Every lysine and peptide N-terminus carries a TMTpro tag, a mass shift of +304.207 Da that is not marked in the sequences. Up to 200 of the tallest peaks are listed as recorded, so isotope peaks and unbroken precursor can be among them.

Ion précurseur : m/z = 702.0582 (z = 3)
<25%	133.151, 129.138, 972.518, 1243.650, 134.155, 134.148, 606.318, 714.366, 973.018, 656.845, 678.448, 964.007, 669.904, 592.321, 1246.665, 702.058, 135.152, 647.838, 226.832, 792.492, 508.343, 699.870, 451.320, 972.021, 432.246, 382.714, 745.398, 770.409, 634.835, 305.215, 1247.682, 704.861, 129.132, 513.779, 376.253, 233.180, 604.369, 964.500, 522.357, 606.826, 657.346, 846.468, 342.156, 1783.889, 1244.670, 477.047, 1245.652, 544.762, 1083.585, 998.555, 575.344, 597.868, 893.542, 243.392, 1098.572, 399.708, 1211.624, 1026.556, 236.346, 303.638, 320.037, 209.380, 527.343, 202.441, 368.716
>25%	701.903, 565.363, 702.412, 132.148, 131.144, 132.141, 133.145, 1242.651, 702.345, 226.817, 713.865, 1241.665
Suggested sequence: RSSEVYGQTNIGGK
Estimated confidence: 99%
Lower-ranked matches: none in contention
Elemental formula: C78[13C]14H152N22[15N]4O29 | Theoretical neutral mass: 2103.1570 Da | Precursor error: -2.0 ppm | Bond coverage: 10 of 13 | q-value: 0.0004 | Observed mass: 2103.153 Da | Residues whose order the peaks leave open: R1-E4
Peak annotations: 451.32 [y1 +K]; 508.34 [y2 +G]; 565.36 [y3 +G]; 678.45 [y4 +I]; 792.49 [y5 +N]; 893.54 [y6 +T]; 1241.67 [y9 +YGQ]; 382.71 [b4 2+]; 432.25 [b5 2+ +V]; 1026.56 [b6 +Y]; 513.78 [b6 2+]; 1083.59 [b7 +G]; 1211.62 [b8 +Q]; 606.32 [b8 2+]; 656.85 [b9 2+ +T]; 713.87 [b10 2+ +N]; 770.41 [b11 2+ +I]; 846.47 [b5-NH3]; 647.84 [b9-H2O 2+]; 704.86 [b10-H2O 2+]; 998.56 [a6]; 702.06 [p 3+]; 305.22 [cleaved tag]; 129.13 [reporter ion]; 129.14 [reporter ion]; 131.14 [reporter ion]; 132.14 [reporter ion]; 132.15 [reporter ion]; 133.15 [reporter ion]; 133.15 [reporter ion]; 134.15 [reporter ion]; 134.16 [reporter ion]; 135.15 [reporter ion]; 606.83 [b8 2+ iso1]; 657.35 [b9 2+ iso1]; 714.37 [b10 2+ iso1]

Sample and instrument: The enzyme used for digestion was trypsin. Spectra were acquired on Orbitrap Fusion Lumos.